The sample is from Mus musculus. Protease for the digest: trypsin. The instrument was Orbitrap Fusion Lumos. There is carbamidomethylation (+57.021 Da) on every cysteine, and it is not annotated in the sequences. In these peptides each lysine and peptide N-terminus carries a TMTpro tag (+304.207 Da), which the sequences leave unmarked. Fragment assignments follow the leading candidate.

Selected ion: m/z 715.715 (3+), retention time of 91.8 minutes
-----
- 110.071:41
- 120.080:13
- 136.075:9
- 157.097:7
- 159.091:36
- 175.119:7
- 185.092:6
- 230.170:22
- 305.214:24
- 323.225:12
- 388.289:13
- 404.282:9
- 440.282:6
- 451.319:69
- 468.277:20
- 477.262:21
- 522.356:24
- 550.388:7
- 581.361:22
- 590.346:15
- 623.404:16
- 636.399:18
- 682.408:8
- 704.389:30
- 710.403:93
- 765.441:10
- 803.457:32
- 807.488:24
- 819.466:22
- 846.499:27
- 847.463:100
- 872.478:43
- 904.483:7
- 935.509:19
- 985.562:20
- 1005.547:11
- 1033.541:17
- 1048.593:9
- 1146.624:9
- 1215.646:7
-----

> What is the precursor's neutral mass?
A neutral mass of 2144.123 Da follows from (m/z − 1.00728) × 3.

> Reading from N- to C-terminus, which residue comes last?
K, that is, lysine.

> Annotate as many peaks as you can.
451.319 (y1 +K) | 636.399 (y3 +GQ) | 765.441 (y4 +E) | 468.277 (b1 +Y) | 581.361 (b2 +L) | 710.403 (b3 +E) | 847.463 (b4 +H) | 1033.541 (b5 +W) | 1146.624 (b6 +L) | 935.509 (y6-CH4SO) | 1048.593 (y7-CH4SO) | 1215.646 (b7-H2O) | 440.282 (a1) | 682.408 (a3) | 819.466 (a4) | 1005.547 (a5) | 110.071 (immonium H) | 136.075 (immonium Y) | 159.091 (immonium W) | 305.214 (tag ion)

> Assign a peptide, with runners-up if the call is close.
YLEHWLSM(+15.99)EGQK
Confidence: 99%

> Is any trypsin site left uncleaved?
There are none.

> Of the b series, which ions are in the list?
b1, b2, b3, b4, b5 and b6.

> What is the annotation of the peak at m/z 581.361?
The signal at m/z 581.361 corresponds to b2, namely the first 2 residues (YL), charge 1+.